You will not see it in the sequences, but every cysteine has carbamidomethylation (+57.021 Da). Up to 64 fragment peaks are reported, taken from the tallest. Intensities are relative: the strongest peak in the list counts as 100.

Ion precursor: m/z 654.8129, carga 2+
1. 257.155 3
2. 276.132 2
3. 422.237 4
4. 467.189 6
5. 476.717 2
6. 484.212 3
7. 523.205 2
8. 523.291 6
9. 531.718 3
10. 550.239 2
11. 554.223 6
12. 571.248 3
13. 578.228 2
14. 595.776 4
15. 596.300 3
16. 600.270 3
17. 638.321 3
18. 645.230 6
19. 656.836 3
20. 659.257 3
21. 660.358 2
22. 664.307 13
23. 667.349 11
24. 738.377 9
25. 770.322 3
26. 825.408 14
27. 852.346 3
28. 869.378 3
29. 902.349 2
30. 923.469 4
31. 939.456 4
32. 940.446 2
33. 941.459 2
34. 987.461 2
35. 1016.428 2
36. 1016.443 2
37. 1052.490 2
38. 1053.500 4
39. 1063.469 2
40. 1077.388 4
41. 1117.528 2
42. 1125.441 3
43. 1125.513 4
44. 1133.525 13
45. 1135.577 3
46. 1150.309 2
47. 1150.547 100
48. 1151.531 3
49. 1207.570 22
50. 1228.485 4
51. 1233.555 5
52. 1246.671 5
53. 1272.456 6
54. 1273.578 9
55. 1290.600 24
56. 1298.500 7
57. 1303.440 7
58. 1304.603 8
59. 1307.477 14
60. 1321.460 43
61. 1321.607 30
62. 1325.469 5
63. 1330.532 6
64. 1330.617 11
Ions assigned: y3 at 422.237, y4 at 523.291, y6 at 738.377, y7 at 825.408, y8 at 939.456, y9 at 1053.500, y10 at 1150.547, y11 at 1207.570, b5 at 484.212, b6 at 571.248, y10-NH3 at 1133.525, y11-NH3^2 at 595.776, b5-NH3 at 467.189, b6-NH3 at 554.223, b9-H2O at 869.378, b10-H2O at 1016.443, int(FQ) at 276.132
Assignment: TGPNNSNTTFQK
Estimated confidence: 99%
Chemical formula: C54H85N17O21 | Monoisotopic mass: 1307.6106 Da | Precursor mass error: +0.5 ppm | Explained intensity: 42% | Taxon: Mus musculus | Termini: one end was not made by the enzyme | Residues whose order the peaks leave open: N7-T8, F10-K12

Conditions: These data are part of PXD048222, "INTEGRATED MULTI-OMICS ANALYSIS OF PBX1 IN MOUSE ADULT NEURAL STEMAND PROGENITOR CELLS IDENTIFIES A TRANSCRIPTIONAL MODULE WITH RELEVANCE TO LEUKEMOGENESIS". Organism of origin: Mus musculus. Digestion was done with trypsin. Analysis was carried out on timsTOF Pro 2. Peaks come from MaxQuant's processed lists, in which most multiply charged fragments are given as 1+.